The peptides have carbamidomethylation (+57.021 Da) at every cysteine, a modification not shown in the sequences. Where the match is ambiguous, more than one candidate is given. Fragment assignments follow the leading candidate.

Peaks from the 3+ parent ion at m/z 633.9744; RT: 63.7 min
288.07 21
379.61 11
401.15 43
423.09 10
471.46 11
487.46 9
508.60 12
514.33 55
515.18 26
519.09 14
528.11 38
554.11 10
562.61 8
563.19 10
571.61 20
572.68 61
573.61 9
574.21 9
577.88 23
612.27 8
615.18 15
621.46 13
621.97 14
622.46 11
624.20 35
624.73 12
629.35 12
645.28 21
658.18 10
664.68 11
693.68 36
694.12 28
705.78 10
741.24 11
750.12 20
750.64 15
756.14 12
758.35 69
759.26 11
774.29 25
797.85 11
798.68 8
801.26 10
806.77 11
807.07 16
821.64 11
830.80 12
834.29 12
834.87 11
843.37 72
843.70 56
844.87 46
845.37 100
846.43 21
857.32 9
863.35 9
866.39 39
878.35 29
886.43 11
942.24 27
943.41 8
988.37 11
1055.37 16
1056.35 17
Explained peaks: 288.07 = y2 | 401.15 = y3 | 514.33 = y4 | 629.35 = y5 | 758.35 = y6 | 379.61 = y6++ | 845.37 = y7 | 705.78 = y12++ | 843.37 = y14++ | 942.24 = b8 | 1055.37 = b9 | 528.11 = b9++ | 571.61 = b10++ | 693.68 = b12++ | 806.77 = b14++ | 863.35 = b15++ | 612.27 = y5-NH3 | 562.61 = b10-H2O++ or y14+++ | 741.24 = b13-H2O++ or y6-NH3 | 759.26 = y6 isotope | 846.43 = y7 isotope | 943.41 = b8 isotope
Rank 1: TLDCHADEISEDIIIR (prob. 0.99)
PTMs: only the fixed ones | Chemical formula: C79H130N22O30S | Bond coverage: 10 of 15 | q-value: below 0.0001 | Observed mass: 1898.901 Da

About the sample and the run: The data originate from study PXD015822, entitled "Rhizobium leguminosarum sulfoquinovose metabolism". This one is from Rhizobium cf. leguminosarum. Recorded for this sample: material: whole cell lysate; treatment: sulfoquinovose. Digestion protease: trypsin. Acquired on LTQ Orbitrap Elite with CID. The fragment scans are low resolution (about ±0.5 m/z).